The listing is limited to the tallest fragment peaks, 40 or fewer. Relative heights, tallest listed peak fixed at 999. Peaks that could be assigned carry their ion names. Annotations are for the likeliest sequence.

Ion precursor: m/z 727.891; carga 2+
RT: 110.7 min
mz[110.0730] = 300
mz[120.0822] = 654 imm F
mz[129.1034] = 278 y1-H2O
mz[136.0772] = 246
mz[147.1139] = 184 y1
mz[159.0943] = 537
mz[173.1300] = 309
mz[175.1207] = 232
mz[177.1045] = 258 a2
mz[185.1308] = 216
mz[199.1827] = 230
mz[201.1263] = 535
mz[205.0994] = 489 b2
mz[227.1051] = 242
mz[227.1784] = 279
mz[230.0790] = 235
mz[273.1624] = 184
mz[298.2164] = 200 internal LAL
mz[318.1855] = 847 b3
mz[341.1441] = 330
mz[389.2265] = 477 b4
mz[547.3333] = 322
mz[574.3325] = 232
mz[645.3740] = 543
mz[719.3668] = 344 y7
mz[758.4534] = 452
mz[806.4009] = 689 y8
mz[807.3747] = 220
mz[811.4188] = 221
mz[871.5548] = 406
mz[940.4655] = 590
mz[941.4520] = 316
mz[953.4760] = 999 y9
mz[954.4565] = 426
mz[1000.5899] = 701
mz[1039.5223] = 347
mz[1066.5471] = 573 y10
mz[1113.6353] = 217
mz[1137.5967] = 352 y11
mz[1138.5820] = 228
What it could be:
1. GFLALFSGDTGEIK | near certain
Elemental formula: C67H103N15O21
Calculated monoisotopic mass: 1453.7453 Da
Explained intensity: 41%
Organism: Homo sapiens
Measured neutral mass: 1453.767 Da
Peptide ends: one end was not made by the enzyme
Stretches of unproven order: G1-F2, G8-I13

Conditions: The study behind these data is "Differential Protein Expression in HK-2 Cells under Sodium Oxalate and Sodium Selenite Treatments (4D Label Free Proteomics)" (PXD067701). Sample species: Homo sapiens. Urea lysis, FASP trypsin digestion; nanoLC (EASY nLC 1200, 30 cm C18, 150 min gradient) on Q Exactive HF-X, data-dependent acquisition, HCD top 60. Conditions of this sample: strain: HK-2; material: cells; treatment: sodium oxalate. Protease used: trypsin. Ions fragmented via HCD.